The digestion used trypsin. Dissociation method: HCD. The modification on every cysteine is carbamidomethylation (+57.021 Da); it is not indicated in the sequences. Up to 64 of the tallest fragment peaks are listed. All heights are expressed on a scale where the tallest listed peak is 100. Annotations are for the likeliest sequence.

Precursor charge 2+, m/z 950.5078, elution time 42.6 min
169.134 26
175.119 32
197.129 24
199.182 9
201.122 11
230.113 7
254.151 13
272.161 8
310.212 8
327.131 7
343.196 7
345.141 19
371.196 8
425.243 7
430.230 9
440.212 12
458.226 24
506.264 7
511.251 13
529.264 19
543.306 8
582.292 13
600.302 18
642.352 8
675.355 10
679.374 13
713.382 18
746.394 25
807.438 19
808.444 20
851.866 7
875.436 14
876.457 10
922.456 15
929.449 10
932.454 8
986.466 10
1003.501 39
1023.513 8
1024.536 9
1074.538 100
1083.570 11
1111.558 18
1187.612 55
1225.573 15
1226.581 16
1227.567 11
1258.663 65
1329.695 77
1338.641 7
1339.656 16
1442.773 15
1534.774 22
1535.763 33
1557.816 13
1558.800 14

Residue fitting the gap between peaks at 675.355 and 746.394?
Here the gap is 71.039, a match for alanine (A) with its residue mass of 71.037.

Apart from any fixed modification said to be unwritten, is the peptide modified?
Nope.

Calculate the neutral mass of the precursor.
It is 1899.001 Da, since (m/z − 1.00728) × 2 gives that value.

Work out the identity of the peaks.
175.119: y1 | 201.122: b2 | 230.113: SAA internal | 254.151: b3-H2O | 272.161: b3 | 343.196: b4 | 345.141: SAAD internal | 371.196: AADI internal | 430.230: a5 | 440.212: b5-H2O | 458.226: b5 | 529.264: y10-NH3++ | 642.352: b7 | 675.355: y6 | 713.382: b8 | 746.394: y7 | 808.444: b9-H2O | 875.436: y8 | 986.466: y9-NH3 | 1003.501: y9 | 1074.538: y10 | 1187.612: y11 | 1258.663: y12 | 1329.695: y13 | 1442.773: y14 | 1557.816: y15

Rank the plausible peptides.
1. ISAADIAAIAQEAGMQAIR | 0.99

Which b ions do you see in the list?
b2, b3, b4, b5, b7 and b8.

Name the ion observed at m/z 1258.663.
The peak at m/z 1258.663 belongs to y12, i.e. the last 12 residues (AIAQEAGMQAIR), charge 1+.

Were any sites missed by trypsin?
No missed cleavages.

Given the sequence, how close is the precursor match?
A theoretical m/z of 950.5015 puts the error at +6.7 ppm.